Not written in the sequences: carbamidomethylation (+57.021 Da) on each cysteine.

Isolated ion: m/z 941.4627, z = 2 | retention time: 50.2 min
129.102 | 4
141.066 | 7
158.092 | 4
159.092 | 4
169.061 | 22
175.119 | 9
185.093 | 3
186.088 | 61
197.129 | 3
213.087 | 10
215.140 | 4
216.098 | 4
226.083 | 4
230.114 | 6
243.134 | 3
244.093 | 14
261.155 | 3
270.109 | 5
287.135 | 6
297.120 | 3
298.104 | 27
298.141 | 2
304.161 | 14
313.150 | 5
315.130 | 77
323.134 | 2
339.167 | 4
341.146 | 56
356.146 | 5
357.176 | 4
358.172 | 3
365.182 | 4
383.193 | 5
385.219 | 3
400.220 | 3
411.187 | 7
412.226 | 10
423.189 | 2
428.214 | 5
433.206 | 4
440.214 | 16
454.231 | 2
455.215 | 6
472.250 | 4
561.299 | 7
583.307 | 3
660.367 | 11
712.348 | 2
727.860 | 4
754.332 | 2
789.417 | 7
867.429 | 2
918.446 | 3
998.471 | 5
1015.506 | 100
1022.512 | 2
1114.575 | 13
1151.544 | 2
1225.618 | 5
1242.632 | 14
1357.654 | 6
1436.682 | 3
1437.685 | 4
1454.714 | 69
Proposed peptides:
  ANELPDQVPEEVKEER (99%)
Mods: none
Theoretical neutral mass: 1880.9116 Da
Precursor error: -0.4 ppm
Backbone bonds with an ion: 14 of 15
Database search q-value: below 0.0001
Source protein: Ribosomal protein uS12 methylthiotransferase RimO (rimO, B4F137)
Neutral mass: 1880.911 Da
Assignments:
129.102 | 4 "unassigned"
141.066 | 7 "unassigned"
158.092 | 4 "a(2)"
159.092 | 4 "unassigned"
169.061 | 22 "b(2)-NH3"
175.119 | 9 "y(1)"
185.093 | 3 "internal PD-CO"
186.088 | 61 "b(2)"
197.129 | 3 "internal VP"
213.087 | 10 "internal PD"
215.140 | 4 "internal EL-CO"
216.098 | 4 "internal NE-CO"
226.083 | 4 "internal NE-H2O"
230.114 | 6 "unassigned"
243.134 | 3 "internal EL"
244.093 | 14 "internal NE"
261.155 | 3 "unassigned"
270.109 | 5 "unassigned"
287.135 | 6 "a(3)"
297.120 | 3 "b(3)-H2O"
298.104 | 27 "b(3)-NH3"
298.141 | 2 "unassigned"
304.161 | 14 "y(2)"
313.150 | 5 "unassigned"
315.130 | 77 "b(3)"
323.134 | 2 "unassigned"
339.167 | 4 "internal NEL-H2O"
341.146 | 56 "internal PDQ"
356.146 | 5 "internal PEE"
357.176 | 4 "internal NEL"
358.172 | 3 "unassigned"
365.182 | 4 "unassigned"
383.193 | 5 "unassigned"
385.219 | 3 "unassigned"
400.220 | 3 "a(4)"
411.187 | 7 "b(4)-NH3"
412.226 | 10 "unassigned"
423.189 | 2 "unassigned"
428.214 | 5 "b(4)"
433.206 | 4 "y(3)"
440.214 | 16 "internal PDQV"
454.231 | 2 "internal NELP"
455.215 | 6 "internal ELPD"
472.250 | 4 "unassigned"
561.299 | 7 "y(4)"
583.307 | 3 "internal PEEVK"
660.367 | 11 "y(5)"
712.348 | 2 "internal PEEVKE"
727.860 | 4 "y(12) 2+"
754.332 | 2 "unassigned"
789.417 | 7 "y(6)"
867.429 | 2 "b(8)"
918.446 | 3 "y(7)"
998.471 | 5 "y(8)-NH3"
1015.506 | 100 "y(8)"
1022.512 | 2 "unassigned"
1114.575 | 13 "y(9)"
1151.544 | 2 "unassigned"
1225.618 | 5 "unassigned"
1242.632 | 14 "y(10)"
1357.654 | 6 "y(11)"
1436.682 | 3 "unassigned"
1437.685 | 4 "y(12)-NH3"
1454.714 | 69 "y(12)"

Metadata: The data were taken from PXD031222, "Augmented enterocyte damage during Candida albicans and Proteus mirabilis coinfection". Organisms in this study: Candida albicans and Proteus mirabilis HI4320. Experimental condition: strain: HI4320; medium: KBM cell culture medium; treatment: none (unconditioned medium); time: 5 h. The protein sample was treated with trypsin for digestion. The instrument in this experiment was Q Exactive HF.